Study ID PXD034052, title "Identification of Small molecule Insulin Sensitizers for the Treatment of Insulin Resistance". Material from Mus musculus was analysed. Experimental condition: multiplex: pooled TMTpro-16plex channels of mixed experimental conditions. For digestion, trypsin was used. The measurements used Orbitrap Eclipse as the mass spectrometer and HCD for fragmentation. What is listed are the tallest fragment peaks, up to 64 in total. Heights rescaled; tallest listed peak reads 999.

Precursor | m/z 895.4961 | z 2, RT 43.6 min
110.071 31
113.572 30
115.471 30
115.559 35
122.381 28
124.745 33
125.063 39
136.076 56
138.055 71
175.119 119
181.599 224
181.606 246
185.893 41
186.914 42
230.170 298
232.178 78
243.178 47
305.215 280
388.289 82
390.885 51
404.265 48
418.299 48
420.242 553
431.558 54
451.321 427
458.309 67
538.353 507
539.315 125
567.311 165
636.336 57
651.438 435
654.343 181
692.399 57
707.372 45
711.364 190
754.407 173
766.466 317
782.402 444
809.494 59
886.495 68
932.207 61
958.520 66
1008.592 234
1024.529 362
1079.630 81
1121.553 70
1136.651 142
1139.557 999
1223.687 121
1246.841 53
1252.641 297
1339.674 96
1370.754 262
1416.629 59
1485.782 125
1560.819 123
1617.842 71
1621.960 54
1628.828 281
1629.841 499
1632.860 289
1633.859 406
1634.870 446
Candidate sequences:
1. (+304.21)-DFSGALEDISK(+304.21) (prob. 99%)
Modifications: a TMTpro tag on the N-terminus and a TMTpro tag on K11 | Formula: C67[13C]14H130N14[15N]4O26 | Calculated mass: 1788.9755 Da | Error: +1.2 ppm | Share of listed intensity explained: 59% | Backbone bonds with an ion: 9 of 10 | Protein match: Aspartate aminotransferase, mitochondrial (Got2, P05202) | Protein positions: 190-200 | Organism: Mus musculus | Neutral mass: 1788.978 Da | Peptide ends: one end was not made by the enzyme | Residues the ladder does not order: L6-E7
Assigned peaks:
305.22	whole tag
420.24	b1+
451.32	y1+
538.35	y2+
539.32	a2+
567.31	b2+
636.34	b3-H2O+
651.44	y3+
654.34	b3+
711.36	b4+
754.41	a5+
766.47	y4+
782.40	b5+
886.50	parent-H2O++
1008.59	y6+
1024.53	b7+
1079.63	y7+
1121.55	b8-H2O+
1136.65	y8+
1139.56	b8+
1223.69	y9+
1252.64	b9+
1339.67	b10+
1370.75	y10+